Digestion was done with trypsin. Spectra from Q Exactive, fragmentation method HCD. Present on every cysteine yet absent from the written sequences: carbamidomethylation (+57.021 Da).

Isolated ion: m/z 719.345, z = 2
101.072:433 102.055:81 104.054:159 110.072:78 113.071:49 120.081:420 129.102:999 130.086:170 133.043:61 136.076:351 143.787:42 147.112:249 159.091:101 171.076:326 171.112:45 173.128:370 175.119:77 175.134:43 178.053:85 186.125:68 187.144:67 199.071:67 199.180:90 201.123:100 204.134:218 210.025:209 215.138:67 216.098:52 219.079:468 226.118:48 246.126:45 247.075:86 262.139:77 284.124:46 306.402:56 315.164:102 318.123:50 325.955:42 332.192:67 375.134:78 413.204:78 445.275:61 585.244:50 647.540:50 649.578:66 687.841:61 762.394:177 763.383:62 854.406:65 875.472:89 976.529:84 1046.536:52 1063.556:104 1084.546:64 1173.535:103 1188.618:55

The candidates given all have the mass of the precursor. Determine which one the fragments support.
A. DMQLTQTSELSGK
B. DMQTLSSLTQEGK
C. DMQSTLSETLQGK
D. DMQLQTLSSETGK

It's C: DMQSTLSETLQGK. Matched b and y ions stand at 5 for A, 6 for B, 10 for C and 5 for D.

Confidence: 99%
Peak labels: 101.07 = imm. Q, 102.06 = imm. E, 104.05 = imm. M, 129.10 = y1-H2O+, 130.09 = y1-NH3+, 147.11 = y1+, 186.13 = y2-H2O+, 204.13 = y2+, 219.08 = a2+, 247.08 = b2+, 315.16 = y3-NH3+, 332.19 = y3+, 375.13 = b3+, 445.28 = y4+, 762.39 = y7+, 875.47 = y8+, 976.53 = y9+, 1046.54 = y10-NH3+, 1063.56 = y10+